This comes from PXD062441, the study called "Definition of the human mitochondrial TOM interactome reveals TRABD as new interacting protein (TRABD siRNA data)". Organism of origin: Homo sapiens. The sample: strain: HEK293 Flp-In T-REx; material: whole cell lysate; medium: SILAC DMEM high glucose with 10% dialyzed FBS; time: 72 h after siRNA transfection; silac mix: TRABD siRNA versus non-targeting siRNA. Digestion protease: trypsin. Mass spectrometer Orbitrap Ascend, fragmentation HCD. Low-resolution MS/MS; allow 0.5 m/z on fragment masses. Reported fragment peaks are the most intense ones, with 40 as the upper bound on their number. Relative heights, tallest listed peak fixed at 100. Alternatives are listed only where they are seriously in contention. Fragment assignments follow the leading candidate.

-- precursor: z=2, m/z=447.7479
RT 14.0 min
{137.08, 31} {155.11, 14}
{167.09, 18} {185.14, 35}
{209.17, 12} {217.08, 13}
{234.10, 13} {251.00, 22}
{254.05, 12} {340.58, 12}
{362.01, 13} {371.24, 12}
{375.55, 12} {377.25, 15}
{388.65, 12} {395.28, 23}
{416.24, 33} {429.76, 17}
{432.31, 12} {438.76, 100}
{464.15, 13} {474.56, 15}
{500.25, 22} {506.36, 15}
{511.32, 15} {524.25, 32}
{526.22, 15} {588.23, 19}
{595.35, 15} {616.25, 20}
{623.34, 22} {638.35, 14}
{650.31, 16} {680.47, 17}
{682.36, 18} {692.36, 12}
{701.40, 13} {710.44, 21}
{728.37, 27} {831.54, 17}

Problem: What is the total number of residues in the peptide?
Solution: 7 amino acid residues.

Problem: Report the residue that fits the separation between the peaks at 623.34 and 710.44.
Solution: The residue matching the gap of 87.10 is serine (S), residue mass 87.03.

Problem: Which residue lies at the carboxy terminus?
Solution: R = arginine.

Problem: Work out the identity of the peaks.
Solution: 167.09 y1-H2O, 185.14 y1, 371.24 y3, 377.25 b3-H2O, 395.28 b3, 438.76 precursor-H2O++, 500.25 y4, 506.36 b4-H2O, 524.25 b4, 595.35 a5, 623.34 b5, 682.36 a6, 692.36 b6-H2O, 710.44 b6, 728.37 y6

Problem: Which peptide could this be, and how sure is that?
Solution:
#1 R[Label:13C(6)15N(4)]LDEVSR[Label:13C(6)15N(4)]	secure, 99%

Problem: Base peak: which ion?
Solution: The peak at m/z 438.76 is the ion precursor-H2O++, which here means the whole peptide after loss of water.

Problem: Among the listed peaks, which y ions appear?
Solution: y1, y3, y4 and y6.

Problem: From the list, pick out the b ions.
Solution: b3, b4, b5 and b6.

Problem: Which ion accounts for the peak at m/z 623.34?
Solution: m/z 623.34 is assigned as b5, that is, the first 5 residues (RLDEV), charge 1+.